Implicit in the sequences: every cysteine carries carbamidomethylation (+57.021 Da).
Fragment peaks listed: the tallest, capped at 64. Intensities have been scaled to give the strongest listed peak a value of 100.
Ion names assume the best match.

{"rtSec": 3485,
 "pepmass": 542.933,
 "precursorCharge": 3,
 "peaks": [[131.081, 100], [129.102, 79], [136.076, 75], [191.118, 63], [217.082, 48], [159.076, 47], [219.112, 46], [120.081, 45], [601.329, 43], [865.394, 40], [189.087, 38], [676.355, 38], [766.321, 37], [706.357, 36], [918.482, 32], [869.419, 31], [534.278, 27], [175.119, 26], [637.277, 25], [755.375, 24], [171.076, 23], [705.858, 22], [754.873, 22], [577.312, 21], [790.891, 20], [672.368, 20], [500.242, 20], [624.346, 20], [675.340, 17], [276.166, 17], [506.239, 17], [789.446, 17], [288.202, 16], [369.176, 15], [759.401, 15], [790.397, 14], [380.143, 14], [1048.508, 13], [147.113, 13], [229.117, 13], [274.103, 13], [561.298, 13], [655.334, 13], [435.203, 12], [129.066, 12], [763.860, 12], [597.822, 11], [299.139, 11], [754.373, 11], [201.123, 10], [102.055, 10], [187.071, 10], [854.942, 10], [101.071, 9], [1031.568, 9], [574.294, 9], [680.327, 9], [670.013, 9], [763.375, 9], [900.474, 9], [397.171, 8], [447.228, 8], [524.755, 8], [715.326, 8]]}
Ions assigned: 147.113: y1 +K; 676.355: y7; 789.446: y8 +I; 918.482: y9 +E; 1031.568: y10 +I; 597.822: y11^2 +Y; 655.334: y12^2 +D; 705.858: y13^2 +T; 763.375: y14^2 +D; 217.082: b2 +TD; 129.102: y1-H2O; 201.123: y2-NH3; 601.329: y6-H2O; 900.474: y9-H2O; 754.373: y14-H2O^2; 189.087: a2; 274.103: int SEG; 380.143: int TDY; 102.055: immonium E; 136.076: immonium Y; 706.357: y13^2 13C
Sequence: TDTDYIEIGKSEGAK (99%)
Theoretical neutral mass: 1625.7784 Da
Explained intensity: 37%
Bond coverage: 9 of 14
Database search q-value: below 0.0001
Order not fixed by the main ion series: G9-A14

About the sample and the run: A ground-truth metaproteomics dataset built to benchmark statistical methods for differential protein abundance. Six microbes were grown in biological quadruplicate under one or two conditions (temperature, light, medium, or closely related strains) and their peptides were mixed at defined ratios into three background matrices (mouse feces, sterile corn root, gnotobiotic mouse feces), giving 13 mixes of different complexity in quadruplicate; pure cultures were also measured. The proteins were cleaved with trypsin. Setup: Orbitrap Exploris 480, HCD.